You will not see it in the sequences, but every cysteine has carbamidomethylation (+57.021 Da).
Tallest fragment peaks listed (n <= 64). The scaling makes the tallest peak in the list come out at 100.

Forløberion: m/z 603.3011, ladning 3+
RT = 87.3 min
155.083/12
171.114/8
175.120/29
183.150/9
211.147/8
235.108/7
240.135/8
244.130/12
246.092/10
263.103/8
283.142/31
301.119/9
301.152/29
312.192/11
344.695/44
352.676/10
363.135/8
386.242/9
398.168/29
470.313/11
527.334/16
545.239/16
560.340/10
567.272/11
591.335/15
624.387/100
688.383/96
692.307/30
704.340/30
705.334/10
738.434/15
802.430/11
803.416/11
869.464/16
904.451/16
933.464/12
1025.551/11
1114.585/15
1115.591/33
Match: SGVGISSMGVMNPGLVM[Oxidation]R, probability 90%
Error: +1.3 ppm
Explained intensity: 57%
Measured neutral mass: 1806.881 Da
Residues the ladder does not order: S1-V3, I5-V10, G14-M17
Explained peaks: y6-CH4SO = 624.387, y6 = 688.383, y6++ = 344.695, b4-H2O = 283.142, y1 = 175.120, b4 = 301.152, y8-CH4SO = 869.464, y5-CH4SO = 527.334, p++ = 904.451, y5 = 591.335, b3 = 244.130, y8 = 933.464, y4-CH4SO = 470.313, y7 = 802.430, int(SSMG) = 363.135

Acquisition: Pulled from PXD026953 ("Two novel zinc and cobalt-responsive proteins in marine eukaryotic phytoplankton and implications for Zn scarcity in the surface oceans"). Conditions of this sample: organism: Thalassiosira pseudonana; strain: CCMP1335; material: whole cells; treatment: cobalt added (no zinc); time: log phase; medium: EDTA-buffered trace metal seawater medium. Proteolytic enzyme: trypsin. Measurements were performed with Q Exactive as the instrument.